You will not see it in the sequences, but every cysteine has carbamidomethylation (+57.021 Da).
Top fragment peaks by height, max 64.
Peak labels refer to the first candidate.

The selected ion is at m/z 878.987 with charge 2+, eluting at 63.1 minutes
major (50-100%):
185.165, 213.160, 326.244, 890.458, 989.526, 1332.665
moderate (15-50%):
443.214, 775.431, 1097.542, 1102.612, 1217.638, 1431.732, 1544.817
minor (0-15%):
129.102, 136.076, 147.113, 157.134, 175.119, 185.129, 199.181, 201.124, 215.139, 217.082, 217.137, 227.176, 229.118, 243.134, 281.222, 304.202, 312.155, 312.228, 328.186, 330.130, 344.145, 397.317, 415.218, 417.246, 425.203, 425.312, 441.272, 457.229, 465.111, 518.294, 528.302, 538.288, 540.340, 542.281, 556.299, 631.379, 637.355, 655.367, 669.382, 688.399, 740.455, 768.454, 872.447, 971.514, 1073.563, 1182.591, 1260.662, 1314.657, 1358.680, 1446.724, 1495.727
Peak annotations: {"175.119": "y1 +R", "417.246": "y3 +LE", "518.294": "y4 +T", "631.379": "y5 +I", "688.399": "y6 +G", "775.431": "y7 +S", "890.458": "y8 +D", "989.526": "y9 +V", "1102.612": "y10 +L", "1217.638": "y11 +D", "1332.665": "y12 +D", "1431.732": "y13 +V", "1544.817": "y14 +L", "213.160": "b2 +VL", "326.244": "b3 +L", "425.312": "b4 +V", "540.340": "b5 +D", "655.367": "b6 +D", "768.454": "b7 +L", "872.447": "y8-H2O", "971.514": "y9-H2O", "1314.657": "y12-H2O", "637.355": "b6-H2O", "185.165": "a2", "397.317": "a4", "740.455": "a7", "199.181": "internal LL-CO", "201.124": "internal DL-CO", "215.139": "internal IT", "227.176": "internal LL", "229.118": "internal DL", "243.134": "internal LE", "328.186": "internal LVD", "330.130": "internal VDD", "344.145": "internal DDL", "415.218": "internal LVDS", "441.272": "internal LLVD", "443.214": "internal LVDD"}
Peptide candidates:
1. VLLVDDLVDSGITLER - 99%
PTMs: none
Theoretical neutral mass: 1755.9618 Da
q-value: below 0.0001
From protein: Phosphoribosyltransferase (H16_A2353, Q0K973)
Position in protein: 97-112
Protein's organism: Cupriavidus necator
Observed mass: 1755.959 Da

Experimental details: Derived from Cupriavidus necator H16. Conditions of this sample: strain: H16 (DSM 428); genome: GCA_000009285.2; material: whole cells; setting: chemostat steady state; medium: minimal medium, ammonium limitation (fructose carbon source); dilution rate: 0.20 per hour. enzyme=trypsin. MS instrument: Q Exactive HF | fragmentation: HCD.